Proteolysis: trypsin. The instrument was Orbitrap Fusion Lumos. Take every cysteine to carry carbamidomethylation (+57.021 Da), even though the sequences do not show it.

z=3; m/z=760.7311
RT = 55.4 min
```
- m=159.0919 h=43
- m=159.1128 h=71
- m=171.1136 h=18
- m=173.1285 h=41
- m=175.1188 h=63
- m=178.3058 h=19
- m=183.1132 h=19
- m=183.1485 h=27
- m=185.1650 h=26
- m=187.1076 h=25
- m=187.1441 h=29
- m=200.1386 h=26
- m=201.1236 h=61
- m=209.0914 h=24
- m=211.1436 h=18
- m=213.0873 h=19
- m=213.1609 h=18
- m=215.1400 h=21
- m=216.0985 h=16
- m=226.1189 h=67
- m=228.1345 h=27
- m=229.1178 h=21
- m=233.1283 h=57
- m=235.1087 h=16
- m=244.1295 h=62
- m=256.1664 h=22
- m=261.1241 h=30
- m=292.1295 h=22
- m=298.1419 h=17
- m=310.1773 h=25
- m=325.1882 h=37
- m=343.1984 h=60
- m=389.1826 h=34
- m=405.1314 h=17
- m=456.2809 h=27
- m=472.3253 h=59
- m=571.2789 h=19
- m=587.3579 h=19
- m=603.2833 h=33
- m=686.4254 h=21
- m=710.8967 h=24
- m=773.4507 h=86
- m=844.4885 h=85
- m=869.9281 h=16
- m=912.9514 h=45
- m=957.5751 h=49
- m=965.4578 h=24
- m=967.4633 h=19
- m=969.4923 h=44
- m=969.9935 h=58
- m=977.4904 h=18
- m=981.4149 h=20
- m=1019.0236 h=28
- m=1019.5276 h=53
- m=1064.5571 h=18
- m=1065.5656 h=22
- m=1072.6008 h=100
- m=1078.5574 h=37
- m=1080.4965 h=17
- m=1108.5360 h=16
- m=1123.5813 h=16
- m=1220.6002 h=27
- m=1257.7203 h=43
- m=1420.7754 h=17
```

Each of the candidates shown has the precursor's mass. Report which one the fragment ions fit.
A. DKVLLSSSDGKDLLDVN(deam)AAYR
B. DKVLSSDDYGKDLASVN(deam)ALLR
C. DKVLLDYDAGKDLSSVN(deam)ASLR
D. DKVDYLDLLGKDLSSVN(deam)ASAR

Answer: B

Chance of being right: 99%
Assignments: 159.1128 = internal SV-CO; 173.1285 = internal LS-CO; 175.1188 = y1; 183.1132 = internal LS-H2O; 185.1650 = internal VL-CO; 187.1076 = internal SV; 201.1236 = internal LS; 213.1609 = internal VL; 226.1189 = b2-H2O; 229.1178 = internal DL; 244.1295 = b2; 325.1882 = b3-H2O; 343.1984 = b3; 456.2809 = b4; 472.3253 = y4; 587.3579 = y5; 686.4254 = y6; 710.8967 = y13(2+); 773.4507 = y7; 844.4885 = y8; 912.9514 = y17(2+); 957.5751 = y9; 969.4923 = y18(2+); 969.9935 = y18(2+) M+1; 1019.0236 = y19(2+); 1019.5276 = y19(2+) M+1; 1072.6008 = y10; 1080.4965 = b10; 1257.7203 = y12; 1420.7754 = y13